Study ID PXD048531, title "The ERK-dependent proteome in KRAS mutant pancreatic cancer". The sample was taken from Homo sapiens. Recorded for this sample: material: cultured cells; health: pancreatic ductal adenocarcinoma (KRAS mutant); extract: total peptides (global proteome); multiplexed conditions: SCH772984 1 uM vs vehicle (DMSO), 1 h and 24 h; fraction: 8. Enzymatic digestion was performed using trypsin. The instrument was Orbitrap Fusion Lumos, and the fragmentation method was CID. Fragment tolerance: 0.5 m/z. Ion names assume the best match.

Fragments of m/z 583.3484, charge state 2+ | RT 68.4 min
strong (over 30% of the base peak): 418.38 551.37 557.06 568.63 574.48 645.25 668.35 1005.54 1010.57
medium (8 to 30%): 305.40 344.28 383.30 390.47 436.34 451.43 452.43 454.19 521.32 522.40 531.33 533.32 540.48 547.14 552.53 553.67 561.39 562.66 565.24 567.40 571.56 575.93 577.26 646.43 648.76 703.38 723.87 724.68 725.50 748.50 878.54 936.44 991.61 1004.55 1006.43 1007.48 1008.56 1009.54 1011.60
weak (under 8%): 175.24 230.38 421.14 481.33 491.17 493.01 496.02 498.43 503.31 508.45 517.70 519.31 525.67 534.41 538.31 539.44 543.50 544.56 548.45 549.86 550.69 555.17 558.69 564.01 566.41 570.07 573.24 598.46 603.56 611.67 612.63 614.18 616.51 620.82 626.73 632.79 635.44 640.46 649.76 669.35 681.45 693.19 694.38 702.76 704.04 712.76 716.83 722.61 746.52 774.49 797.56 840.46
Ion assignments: y_1 +R at 175.24; y_4 +PLL at 498.43; y_5 +F at 645.25; y_6 +E at 774.49; b_2 +[+304.2071]-SE at 521.32; b_3 +F at 668.35; b_5 +PL at 878.54; b_6 +L at 991.61; y_3-H2O at 383.30; y_4-NH3 at 481.33; b_2-H2O at 503.31; a_3 at 640.46; p-H2O(2+) at 574.48; b_2 13C at 522.40; y_5 13C at 646.43; b_3 13C at 669.35
Putative peptide: [+304.2071]-SEFPLLR (confidence 0.90)
PTMs: a TMTpro tag on the N-terminus
Formula: C48[13C]7H89N11[15N]2O14
Calculated mass: 1164.6827 Da
Matched intensity: 19%
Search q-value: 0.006
Source protein: Protein DOP1B (DOP1B, Q9Y3R5)
Location: 2227-2233
Neutral mass: 1164.682 Da
Residues whose order the peaks leave open: P4-L5